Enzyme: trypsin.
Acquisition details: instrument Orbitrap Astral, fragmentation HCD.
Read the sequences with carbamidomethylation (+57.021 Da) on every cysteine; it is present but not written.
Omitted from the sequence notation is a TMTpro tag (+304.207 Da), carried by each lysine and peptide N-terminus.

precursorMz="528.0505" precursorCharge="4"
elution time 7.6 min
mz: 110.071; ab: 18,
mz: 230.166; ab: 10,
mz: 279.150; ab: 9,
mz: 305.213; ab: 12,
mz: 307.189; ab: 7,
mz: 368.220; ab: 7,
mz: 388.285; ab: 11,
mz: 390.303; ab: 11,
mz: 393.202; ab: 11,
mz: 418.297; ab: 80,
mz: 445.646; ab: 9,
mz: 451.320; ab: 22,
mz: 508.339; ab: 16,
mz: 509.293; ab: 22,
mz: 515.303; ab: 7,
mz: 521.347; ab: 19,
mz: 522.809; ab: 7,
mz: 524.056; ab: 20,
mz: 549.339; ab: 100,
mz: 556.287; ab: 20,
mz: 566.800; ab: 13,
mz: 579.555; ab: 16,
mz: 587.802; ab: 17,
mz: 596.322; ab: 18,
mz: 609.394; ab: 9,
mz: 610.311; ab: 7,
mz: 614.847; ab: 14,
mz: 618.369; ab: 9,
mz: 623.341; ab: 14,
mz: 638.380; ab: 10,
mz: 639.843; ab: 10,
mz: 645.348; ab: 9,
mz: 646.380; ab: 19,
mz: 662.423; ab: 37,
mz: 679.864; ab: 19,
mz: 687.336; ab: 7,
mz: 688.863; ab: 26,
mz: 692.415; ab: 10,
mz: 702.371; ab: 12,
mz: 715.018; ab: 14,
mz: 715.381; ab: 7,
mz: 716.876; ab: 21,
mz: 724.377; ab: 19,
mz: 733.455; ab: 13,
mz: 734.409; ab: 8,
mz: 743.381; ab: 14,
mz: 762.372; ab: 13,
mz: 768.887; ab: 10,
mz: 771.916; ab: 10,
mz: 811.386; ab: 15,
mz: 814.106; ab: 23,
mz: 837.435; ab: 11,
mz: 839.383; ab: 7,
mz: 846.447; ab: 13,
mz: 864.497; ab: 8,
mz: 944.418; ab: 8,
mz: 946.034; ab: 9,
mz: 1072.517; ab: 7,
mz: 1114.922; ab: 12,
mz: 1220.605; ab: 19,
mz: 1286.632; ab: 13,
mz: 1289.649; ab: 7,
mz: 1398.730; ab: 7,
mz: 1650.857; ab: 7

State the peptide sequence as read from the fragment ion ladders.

Converting the precursor at m/z 528.0505 (4+) to neutral mass gives 2108.173 Da.

The y series goes from the C-terminus, and its starting value is water plus a proton (19.018):
y1 451.320: +432.302 = K(+304.21)
y2 508.339: +57.019 = G
y3 609.394: +101.055 = T
End of the y ladder to MH+: 1499.79 = unidentified residues

We read the b series from the N-terminus, starting from a proton (1.007):
b1 418.297: +417.290 = L/I with the terminal +304.21
b2 549.339: +131.042 = M
b3 662.423: +113.084 = L/I
b4 733.455: +71.032 = A
b5 864.497: +131.042 = M

Joining the ladders at b 864.497 and y 609.394: 636.30 = unidentified residues

What the steps support is LMLAM[636.30]TGK; they leave the rest open. Any L could be I.

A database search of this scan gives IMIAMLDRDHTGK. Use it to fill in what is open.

The gap of 636.30 is LDRDH, calculated 636.298.
Calculated mass 2108.173 Da; observed 2108.173 Da.

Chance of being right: 99%
Explained peaks: 110.07 (imm(H)), 305.21 (whole tag), 390.30 (a1), 418.30 (b1), 451.32 (y1), 508.34 (y2), 509.29 (y6++), 521.35 (a2), 549.34 (b2), 566.80 (y7++), 609.39 (y3), 623.34 (y8++), 662.42 (b3), 679.86 (y9-H2O++), 688.86 (y9++), 715.38 (y10-H2O++), 724.38 (y10++), 733.46 (b4), 771.92 (y11-H2O++), 837.44 (y12-H2O++), 846.45 (y12++), 864.50 (b5)